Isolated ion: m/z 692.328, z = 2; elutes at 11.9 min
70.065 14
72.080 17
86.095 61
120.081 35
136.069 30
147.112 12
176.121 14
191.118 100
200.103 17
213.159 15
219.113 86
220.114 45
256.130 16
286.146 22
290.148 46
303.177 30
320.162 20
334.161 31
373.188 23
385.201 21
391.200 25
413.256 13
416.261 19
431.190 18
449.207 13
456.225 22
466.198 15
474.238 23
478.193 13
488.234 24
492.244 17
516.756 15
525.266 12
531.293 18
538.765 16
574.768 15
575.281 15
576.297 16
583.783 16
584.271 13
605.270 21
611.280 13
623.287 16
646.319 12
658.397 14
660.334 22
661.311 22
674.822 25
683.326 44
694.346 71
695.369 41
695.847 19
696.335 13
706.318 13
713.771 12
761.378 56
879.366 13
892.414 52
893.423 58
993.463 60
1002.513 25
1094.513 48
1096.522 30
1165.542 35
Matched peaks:
86.10  Imm-L/I
120.08  Imm-F
191.12  a2+
219.11  b2+
286.15  y2-NH3+
290.15  b3+
303.18  y2+
320.16  internal-FAT
373.19  b4-H2O+
391.20  b4+
416.26  y3+
474.24  b5-H2O+
488.23  y8-H2O++
492.24  b5+
531.29  y4+
538.77  y9-H2O++
574.77  y10-NH3++
605.27  b6-H2O+
623.29  b6+
660.33  y5+
683.33  precursor-H2O++
706.32  b7-H2O+
761.38  y6+
892.41  y7+
893.42  y7+ iso1
993.46  y8+
1094.51  y9+
1165.54  y10+
First choice: AFATTMTEDLQR (0.99)
Chemical formula: C58H94N16O21S
Calculated mass: 1382.6500 Da
Protein match: Aspartate ammonia-lyase (aspA, Q88C45)
Observed mass: 1382.641 Da
Residues the ladder does not order: A1-F2, Q11-R12

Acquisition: Species: Pseudomonas putida KT2440. Cell pellet proteins extracted, quantified by BioRad DC assay, reduced, alkylated, trypsin digested; 20 ug peptides analysed on Agilent 1290 UHPLC coupled to 6550 iFunnel Q-TOF. Conditions of this sample: strain: KT2440; material: cell pellet; time: 10 hours. The peptides come from proteins digested with trypsin. The mass spectrometer used for acquisition was 6550 iFunnel Q-TOF LC/MS.